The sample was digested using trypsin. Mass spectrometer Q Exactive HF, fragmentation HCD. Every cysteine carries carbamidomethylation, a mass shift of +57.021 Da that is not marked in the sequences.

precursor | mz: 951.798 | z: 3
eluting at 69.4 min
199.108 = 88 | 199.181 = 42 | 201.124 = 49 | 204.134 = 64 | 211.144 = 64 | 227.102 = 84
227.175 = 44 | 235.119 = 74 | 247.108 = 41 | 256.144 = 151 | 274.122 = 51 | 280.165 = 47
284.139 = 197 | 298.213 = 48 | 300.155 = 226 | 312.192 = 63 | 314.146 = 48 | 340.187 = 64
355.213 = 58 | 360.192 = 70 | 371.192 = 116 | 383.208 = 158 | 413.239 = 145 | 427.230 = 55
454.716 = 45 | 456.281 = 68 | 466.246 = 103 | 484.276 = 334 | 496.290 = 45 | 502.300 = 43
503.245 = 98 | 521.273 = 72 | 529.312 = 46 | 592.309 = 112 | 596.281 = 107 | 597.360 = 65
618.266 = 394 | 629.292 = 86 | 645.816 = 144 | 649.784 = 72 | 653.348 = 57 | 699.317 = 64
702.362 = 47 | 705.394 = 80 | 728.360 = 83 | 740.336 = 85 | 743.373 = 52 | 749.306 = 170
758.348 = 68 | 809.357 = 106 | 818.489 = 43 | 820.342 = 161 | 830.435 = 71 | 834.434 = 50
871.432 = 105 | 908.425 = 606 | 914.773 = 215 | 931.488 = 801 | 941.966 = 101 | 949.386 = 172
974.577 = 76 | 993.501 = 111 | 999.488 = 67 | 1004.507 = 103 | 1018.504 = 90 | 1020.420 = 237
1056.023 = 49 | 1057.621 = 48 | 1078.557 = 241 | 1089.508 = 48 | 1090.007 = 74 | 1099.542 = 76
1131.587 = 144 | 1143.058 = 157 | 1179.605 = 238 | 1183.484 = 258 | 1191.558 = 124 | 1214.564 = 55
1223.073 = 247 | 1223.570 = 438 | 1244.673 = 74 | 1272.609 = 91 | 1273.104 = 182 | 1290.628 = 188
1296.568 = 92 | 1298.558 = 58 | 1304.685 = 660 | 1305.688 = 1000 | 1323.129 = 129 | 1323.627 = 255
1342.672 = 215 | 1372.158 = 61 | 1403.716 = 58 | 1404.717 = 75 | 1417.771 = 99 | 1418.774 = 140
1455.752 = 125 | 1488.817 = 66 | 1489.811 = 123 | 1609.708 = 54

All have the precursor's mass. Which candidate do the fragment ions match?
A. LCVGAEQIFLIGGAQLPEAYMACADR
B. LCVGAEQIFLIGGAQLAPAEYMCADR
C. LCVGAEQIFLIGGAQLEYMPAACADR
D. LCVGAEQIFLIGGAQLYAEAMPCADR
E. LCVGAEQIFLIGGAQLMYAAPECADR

D, which is LCVGAEQIFLIGGAQLYAEAMPCADR. Matched b and y fragment ions: 10 for A, 10 for B, 10 for C, 15 for D and 10 for E.

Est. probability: 0.99
Annotation: y5 at 618.266, y10 at 1183.484, y9 at 1020.420, y24 2+ at 1290.628, y8 at 949.386, y6 at 749.306, y7 at 820.342, b10 at 1131.587, b8 at 871.432, y11 at 1296.568, b9 at 1018.504, b7-H2O at 740.336, b11 at 1244.673, b7 at 758.348, y15 at 1609.708, b2 at 274.122